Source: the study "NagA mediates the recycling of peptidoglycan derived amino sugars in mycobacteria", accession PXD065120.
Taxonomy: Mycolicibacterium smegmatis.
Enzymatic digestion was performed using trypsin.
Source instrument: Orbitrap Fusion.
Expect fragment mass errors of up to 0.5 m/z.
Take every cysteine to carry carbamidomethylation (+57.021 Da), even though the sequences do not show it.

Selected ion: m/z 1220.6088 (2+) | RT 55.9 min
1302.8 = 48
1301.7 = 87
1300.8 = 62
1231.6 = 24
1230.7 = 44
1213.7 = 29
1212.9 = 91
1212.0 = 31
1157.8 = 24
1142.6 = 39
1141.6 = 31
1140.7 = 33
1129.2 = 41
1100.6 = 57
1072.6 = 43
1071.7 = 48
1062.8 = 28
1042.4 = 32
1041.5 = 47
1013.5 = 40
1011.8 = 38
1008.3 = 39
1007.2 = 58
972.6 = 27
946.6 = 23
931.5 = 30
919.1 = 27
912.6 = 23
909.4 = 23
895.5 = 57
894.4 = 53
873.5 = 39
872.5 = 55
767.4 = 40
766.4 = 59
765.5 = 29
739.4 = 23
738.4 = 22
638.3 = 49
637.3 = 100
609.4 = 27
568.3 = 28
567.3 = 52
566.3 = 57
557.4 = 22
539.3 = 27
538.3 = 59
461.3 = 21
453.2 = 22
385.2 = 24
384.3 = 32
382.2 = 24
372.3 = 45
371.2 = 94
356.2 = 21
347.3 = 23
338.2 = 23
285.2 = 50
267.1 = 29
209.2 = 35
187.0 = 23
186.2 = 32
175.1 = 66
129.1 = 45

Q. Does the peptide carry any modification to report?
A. No, nothing to report.

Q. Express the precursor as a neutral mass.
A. (m/z − 1.00728) × 2 = 2439.203 Da.

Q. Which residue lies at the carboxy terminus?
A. Arginine [R].

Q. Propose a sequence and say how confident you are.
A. LADEHAEQFVAEEVSQTGKPVR, probability 99%

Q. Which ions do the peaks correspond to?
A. y1 +R 175.1, y3 +PV 371.2, y8 872.5, y10 +EV 1100.6, y12 +AE 1300.8, b5 566.3, b6 +A 637.3, b7 +E 766.4, b8 +Q 894.4, b9 +F 1041.5, y5-18 538.3, a6 609.4, a7 738.4, a9 1013.5, y5-18 isotope 539.3, b6 isotope 638.3, y8 isotope 873.5, b9 isotope 1042.4